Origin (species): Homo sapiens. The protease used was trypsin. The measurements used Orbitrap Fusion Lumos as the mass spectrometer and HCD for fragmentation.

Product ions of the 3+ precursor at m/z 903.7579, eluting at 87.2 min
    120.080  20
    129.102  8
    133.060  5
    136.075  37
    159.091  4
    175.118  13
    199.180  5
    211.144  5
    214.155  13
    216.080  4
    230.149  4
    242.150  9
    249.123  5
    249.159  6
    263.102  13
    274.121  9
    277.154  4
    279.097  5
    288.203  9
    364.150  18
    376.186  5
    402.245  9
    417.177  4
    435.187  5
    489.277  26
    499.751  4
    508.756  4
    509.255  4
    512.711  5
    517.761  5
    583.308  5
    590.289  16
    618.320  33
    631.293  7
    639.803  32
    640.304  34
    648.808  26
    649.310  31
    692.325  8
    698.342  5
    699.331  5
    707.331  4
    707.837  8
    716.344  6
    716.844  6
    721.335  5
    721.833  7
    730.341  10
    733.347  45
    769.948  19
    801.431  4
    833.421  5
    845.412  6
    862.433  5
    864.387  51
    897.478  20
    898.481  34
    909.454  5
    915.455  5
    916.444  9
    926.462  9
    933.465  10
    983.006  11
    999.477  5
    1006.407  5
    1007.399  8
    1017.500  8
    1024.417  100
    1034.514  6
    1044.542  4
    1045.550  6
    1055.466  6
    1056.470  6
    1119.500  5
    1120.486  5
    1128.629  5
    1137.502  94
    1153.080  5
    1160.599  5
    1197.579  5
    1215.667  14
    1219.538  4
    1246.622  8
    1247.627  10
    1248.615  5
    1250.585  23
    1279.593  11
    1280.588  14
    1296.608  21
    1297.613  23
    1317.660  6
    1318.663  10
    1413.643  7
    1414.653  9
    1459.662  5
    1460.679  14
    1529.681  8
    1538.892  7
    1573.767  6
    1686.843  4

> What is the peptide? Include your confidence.
QITKEDFATFDYILC(+57.02)MDESNLR
Estimated probability: 99%

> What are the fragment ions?
1024.417 (y8) | 1137.502 (y9) | 864.387 (y7) | 733.347 (y6) | 136.075 (immonium Y) | 640.304 (b11-H2O^2+ isotope) | 618.320 (y5) | 639.803 (b11-H2O^2+) | 649.310 (b11^2+ isotope) | 489.277 (y4) | 648.808 (b11^2+) | 1297.613 (b11 isotope) | 1250.585 (y10) | 1296.608 (b11) | 120.080 (immonium F) | 364.150 (internal TFD) | 1280.588 (b11-NH3 isotope) | 175.118 (y1) | 263.102 (internal DF) | 214.155 (a2) | 1279.593 (b11-NH3) | 730.341 (b12^2+) | 933.465 (b8) | 1414.653 (y11 isotope) | 242.150 (b2) | 274.121 (internal LC(+57.02)) | 916.444 (b8-NH3) | 402.245 (y3) | 288.203 (y2) | 1007.399 (y8-NH3) | 721.833 (b12-NH3^2+) | 1413.643 (y11) | 1055.466 (y17^2+) | 1034.514 (b9) | 249.159 (internal YI-CO) | 862.433 (b7) | 512.711 (y8^2+) | 1459.662 (b12) | 249.123 (internal TF) | 435.187 (internal DFAT) | 583.308 (b5-NH3) | 1006.407 (y8-H2O) | 915.455 (b8-H2O) | 1119.500 (y9-H2O) | 517.761 (b9^2+) | 279.097 (internal DY) | 721.335 (b12-H2O^2+) | 707.331 (y11^2+) | 509.255 (b9-H2O^2+ isotope) | 230.149 (internal TK) | 508.756 (b9-H2O^2+) | 277.154 (internal YI)